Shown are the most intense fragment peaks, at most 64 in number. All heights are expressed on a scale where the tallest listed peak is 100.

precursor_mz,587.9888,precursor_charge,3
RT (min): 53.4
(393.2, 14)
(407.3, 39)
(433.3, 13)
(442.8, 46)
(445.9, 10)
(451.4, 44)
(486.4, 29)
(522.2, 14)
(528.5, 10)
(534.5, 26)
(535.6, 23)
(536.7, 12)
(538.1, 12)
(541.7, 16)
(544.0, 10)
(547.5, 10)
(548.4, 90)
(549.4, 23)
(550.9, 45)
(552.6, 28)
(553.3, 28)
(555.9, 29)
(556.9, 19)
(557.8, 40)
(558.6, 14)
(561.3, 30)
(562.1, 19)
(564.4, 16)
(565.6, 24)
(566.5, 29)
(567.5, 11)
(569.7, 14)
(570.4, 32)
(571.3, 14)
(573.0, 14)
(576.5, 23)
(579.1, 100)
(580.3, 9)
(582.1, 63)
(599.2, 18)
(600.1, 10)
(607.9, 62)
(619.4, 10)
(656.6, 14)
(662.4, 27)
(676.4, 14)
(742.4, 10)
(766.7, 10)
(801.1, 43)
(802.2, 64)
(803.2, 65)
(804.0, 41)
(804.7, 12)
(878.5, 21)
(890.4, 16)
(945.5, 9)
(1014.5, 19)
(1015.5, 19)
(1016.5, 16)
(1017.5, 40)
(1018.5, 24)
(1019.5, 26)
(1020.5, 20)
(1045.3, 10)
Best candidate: (tmtpro)-AGWGHASENPK(tmtpro) (high)
Mods: a TMTpro tag on the N-terminus and a TMTpro tag on K11
Theoretical neutral mass: 1760.9455 Da
Precursor mass error: -0.5 ppm
Backbone bonds with an ion: 9 of 10
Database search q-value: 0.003
Neutral mass: 1760.945 Da
Order taken from the database: A1-G2
Explained peaks:
407.3 → b5(2+)
433.3 → b2
442.8 → b6(2+)
451.4 → y1
486.4 → b7(2+)
544.0 → y7(2+)
548.4 → y2
549.4 → y2 iso1
550.9 → b8(2+)
582.1 → parent-H2O(3+)
607.9 → b9(2+)
619.4 → b3
656.6 → b10(2+) or y9-H2O(2+)
662.4 → y3
676.4 → b4
878.5 → y5

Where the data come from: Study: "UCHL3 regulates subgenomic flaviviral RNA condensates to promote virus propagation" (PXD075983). The specimen is from Homo sapiens. Recorded for this sample: strain: HEK293; material: streptavidin pulldown of cell lysate; extract: biotinylated proteins (BASU proximity labelling, streptavidin enrichment); mixed conditions: ZIKV sfRNA-BoxB or control RNA motif, Zika virus or mock infection. Proteins were digested with trypsin. Tandem mass spectra were obtained on Q Exactive HF by means of CID fragmentation. Fragments were measured at unit resolution, so match them within 0.5 m/z.